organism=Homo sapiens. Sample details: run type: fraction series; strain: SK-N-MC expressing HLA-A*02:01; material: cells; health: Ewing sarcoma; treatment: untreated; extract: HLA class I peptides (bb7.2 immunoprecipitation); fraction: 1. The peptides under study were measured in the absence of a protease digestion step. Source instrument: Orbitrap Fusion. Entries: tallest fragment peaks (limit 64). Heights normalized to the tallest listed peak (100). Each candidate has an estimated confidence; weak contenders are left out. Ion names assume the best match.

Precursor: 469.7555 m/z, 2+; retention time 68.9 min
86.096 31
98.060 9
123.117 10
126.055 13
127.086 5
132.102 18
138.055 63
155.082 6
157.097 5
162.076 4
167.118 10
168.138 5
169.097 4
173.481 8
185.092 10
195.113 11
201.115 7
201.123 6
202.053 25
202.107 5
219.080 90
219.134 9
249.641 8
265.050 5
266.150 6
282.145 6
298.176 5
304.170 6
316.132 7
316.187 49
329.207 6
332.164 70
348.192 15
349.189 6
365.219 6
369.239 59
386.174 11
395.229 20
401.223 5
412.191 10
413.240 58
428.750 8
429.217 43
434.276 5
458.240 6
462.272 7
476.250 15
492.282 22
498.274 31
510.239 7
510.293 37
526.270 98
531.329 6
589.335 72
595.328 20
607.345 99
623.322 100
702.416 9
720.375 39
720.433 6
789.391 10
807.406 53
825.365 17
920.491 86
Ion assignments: 86.096 is imm. L/I, 132.102 is y1+, 155.082 is b2-CH4SO+, 157.097 is int. PS-CO, 167.118 is int. PP-CO, 185.092 is int. PS, 195.113 is int. PP, 201.123 is y2-H2O+, 219.080 is b2+, 219.134 is y2+, 282.145 is int. PPS, 298.176 is y3-H2O+, 304.170 is a3+, 316.187 is y3+, 332.164 is b3+, 365.219 is b4-CH4SO+, 395.229 is y4-H2O+, 401.223 is a4+, 413.240 is y4+, 429.217 is b4+, 462.272 is b5-CH4SO+, 476.250 is int. PPPPS, 492.282 is y5-H2O+, 498.274 is a5+, 510.293 is y5+, 526.270 is b5+, 589.335 is y6-H2O+, 595.328 is a6+, 607.345 is y6+, 623.322 is b6+, 702.416 is y7-H2O+, 720.375 is b7+, 720.433 is y7+, 789.391 is b8-H2O+, 807.406 is b8+
Peptide call: AM(+15.99)IPPPPSL
Reliability: almost certain, 99%
Modified residues: oxidation on M2
Theoretical neutral mass: 937.4943 Da
Explained intensity: 72%
Backbone bonds with an ion: 7 of 8
Protein match: U1 small nuclear ribonucleoprotein C (SNRPC, P09234)
Species: Homo sapiens
Order taken from the database: A1-M2